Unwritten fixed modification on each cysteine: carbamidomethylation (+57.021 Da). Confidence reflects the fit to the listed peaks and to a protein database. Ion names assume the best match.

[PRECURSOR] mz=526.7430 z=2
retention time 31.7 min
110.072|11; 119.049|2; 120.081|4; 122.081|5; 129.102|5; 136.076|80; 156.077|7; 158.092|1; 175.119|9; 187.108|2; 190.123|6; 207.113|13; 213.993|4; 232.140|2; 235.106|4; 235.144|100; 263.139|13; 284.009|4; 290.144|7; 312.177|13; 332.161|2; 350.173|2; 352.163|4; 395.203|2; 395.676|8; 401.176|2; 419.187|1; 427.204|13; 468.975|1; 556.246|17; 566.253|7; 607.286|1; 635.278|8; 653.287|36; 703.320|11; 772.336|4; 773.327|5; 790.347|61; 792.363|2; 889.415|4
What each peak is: 156.077 = y1, 312.177 = y2, 427.204 = y3, 556.246 = y4, 703.320 = y5, 352.163 = y5(2+), 790.347 = y6, 395.676 = y6(2+), 889.415 = y7, 263.139 = b2, 350.173 = b3, 772.336 = y6-H2O, 773.327 = y6-NH3, 332.161 = b3-H2O, 235.144 = a2, 187.108 = internal-VS, 207.113 = internal-SF-CO, 235.106 = internal-SF, 401.176 = internal-EDR, 110.072 = imm. H, 120.081 = imm. F, 136.076 = imm. Y
Peptide candidates:
#1 YVSFEDRH - 0.99
Mods: none
Error: -0.8 ppm
Intensity explained: 78%
Bond coverage: 7 of 7
Organism: Homo sapiens
Neutral mass: 1051.471 Da
Residues the ladder does not order: none

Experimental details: Organism of origin: Homo sapiens. Peptide fragmentation: HCD.